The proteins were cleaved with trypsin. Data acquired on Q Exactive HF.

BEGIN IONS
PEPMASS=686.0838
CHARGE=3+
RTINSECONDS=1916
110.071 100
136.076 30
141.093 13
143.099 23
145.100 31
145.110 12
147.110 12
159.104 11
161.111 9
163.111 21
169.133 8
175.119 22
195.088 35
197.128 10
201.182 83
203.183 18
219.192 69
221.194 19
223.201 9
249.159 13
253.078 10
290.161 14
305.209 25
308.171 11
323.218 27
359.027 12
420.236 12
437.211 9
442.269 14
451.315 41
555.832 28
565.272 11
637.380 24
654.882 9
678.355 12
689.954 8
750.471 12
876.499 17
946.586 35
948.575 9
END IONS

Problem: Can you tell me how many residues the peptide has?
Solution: It contains 13 residues.

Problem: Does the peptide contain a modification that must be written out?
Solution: Yes, record an iTRAQ 8-plex tag on K7 and an iTRAQ 8-plex tag on K13.

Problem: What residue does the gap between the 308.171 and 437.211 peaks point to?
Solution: The residue matching the gap of 129.040 is glutamate (E), residue mass 129.043.

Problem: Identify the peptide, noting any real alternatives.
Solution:
- HGLEQIK[iTRAQ8plex]PVIGEK[iTRAQ8plex] [firm, 99%]

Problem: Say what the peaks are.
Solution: 451.315 (y1), 637.380 (y3), 750.471 (y4), 946.586 (y6), 195.088 (b2), 308.171 (b3), 437.211 (b4), 565.272 (b5), 678.355 (b6), 555.832 (b7²⁺), 290.161 (b3-H2O), 110.071 (Imm-H)